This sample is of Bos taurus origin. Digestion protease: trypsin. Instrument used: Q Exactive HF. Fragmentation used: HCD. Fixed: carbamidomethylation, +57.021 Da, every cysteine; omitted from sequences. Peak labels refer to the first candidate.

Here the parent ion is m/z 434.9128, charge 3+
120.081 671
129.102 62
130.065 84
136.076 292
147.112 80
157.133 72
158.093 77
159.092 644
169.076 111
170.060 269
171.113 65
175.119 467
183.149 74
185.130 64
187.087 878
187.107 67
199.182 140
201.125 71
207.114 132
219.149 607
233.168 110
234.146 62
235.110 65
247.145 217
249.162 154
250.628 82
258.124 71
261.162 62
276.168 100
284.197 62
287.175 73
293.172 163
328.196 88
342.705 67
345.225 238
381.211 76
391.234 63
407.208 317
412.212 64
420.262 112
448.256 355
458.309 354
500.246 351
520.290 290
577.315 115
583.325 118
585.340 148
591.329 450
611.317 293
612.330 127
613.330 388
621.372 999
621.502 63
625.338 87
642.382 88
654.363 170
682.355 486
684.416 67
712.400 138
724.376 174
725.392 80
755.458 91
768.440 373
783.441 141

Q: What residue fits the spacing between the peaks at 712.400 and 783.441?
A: That is a gap of 71.041, so it matches alanine (A) (residue mass 71.037).

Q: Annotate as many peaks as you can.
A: 175.12 is y1 +R; 276.17 is y2 +T; 407.21 is y3 +M; 520.29 is y4 +L; 591.33 is y5 +A; 500.25 is b4; 250.63 is b4(2+); 613.33 is b5 +I; 712.40 is b6 +V; 783.44 is b7 +A; 158.09 is y1-NH3; 201.13 is a2; 585.34 is a5; 284.20 is int(IVA)

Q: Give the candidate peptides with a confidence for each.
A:
1. LDRDIVALMTR	0.99

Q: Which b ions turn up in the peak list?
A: b4, b5, b6 and b7.

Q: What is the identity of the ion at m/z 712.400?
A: The peak at m/z 712.400 comes from b6, that is, the first 6 residues (LDRDIV), charge 1+.

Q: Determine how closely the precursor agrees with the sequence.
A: Against the calculated m/z of 434.9115, the error is +3.1 ppm.